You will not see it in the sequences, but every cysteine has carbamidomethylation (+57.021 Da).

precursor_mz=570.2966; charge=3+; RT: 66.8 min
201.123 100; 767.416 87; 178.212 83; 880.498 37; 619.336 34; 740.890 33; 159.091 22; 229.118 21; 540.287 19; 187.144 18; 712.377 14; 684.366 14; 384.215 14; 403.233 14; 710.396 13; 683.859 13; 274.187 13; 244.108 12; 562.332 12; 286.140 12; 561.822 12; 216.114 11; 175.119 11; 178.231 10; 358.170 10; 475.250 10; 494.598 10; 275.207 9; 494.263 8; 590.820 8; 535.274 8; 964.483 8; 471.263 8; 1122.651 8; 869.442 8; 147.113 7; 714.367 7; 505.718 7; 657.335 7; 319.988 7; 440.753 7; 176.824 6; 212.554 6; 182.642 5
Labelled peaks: y1+ +R 175.119, y2+ +V 274.187, y3+ +E 403.233, y4+ +H 540.287, y6+ +GL 710.396, y7+ +G 767.416, y7++ 384.215, y8+ +I 880.498, y8++ 440.753, y9+ +K(gg) 1122.651, y9++ 561.822, y10++ +D 619.336, y11++ +W 712.377, y11+++ 475.250, y12++ +G 740.890, y12+++ 494.263, b2+ +DL 229.118, b3+ +G 286.140, a2+ 201.123, internal GW-CO 216.114, internal GW 244.108, internal DK(gg) 358.170, internal WDK(gg)I 657.335, imm W 159.091, y12+++ isotope 494.598
Call: DLGWDK(gg)IGGLHEVR - almost certain
Molecular formula: C75H117N23O23; Precursor mass error: -0.8 ppm; Matched intensity: 69%; Bonds covered: 11 of 13; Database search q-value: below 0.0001; Protein: Peroxisomal ATPase PEX1 (PEX1, O43933); Residues: 836-849; Taxon: Homo sapiens

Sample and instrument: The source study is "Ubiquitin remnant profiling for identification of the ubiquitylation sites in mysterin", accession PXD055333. The sample under study is from Homo sapiens. The sample: strain: HEK293T; material: cells; genotype: mysterin RING finger mutant (H4014N) overexpression; extract: K-ε-GG ubiquitin remnant peptide enrichment. For digestion, trypsin was used. MS instrument: Orbitrap Fusion Lumos | fragmentation: HCD.